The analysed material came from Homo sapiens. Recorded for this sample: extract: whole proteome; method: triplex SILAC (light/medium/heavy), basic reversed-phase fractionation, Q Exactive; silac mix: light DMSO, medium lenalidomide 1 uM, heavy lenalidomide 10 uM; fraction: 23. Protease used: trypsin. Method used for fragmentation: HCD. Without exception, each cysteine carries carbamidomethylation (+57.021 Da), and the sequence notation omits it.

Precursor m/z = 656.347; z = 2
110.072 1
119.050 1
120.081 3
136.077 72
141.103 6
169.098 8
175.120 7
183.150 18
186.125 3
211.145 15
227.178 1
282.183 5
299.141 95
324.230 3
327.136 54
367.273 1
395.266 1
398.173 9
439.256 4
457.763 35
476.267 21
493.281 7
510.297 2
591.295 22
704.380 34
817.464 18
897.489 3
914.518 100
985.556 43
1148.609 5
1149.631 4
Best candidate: YYAPLLDAMVR
Confidence in the match: very strong, 99%
Mods: none
Bonds covered: 8 of 10
Protein: Sorting nexin-20 (SNX20, Q7Z614)
Protein's organism: Homo sapiens
Annotated peaks:
- y8, 914.518
- a2, 299.141
- Y immonium, 136.077
- b2, 327.136
- y9, 985.556
- y8++, 457.763
- y6, 704.380
- y5, 591.295
- y4, 476.267
- int(PL-CO), 183.150
- y7, 817.464
- int(PL), 211.145
- b3, 398.173
- int(AP), 169.098
- y9++, 493.281
- y1, 175.120
- int(AP-CO), 141.103
- y10, 1148.609
- int(APL), 282.183
- int(PLLD), 439.256
- int(PLL), 324.230
- y8-NH3, 897.489
- int(PLLDA), 510.297
- int(APLL), 395.266
- int(LL), 227.178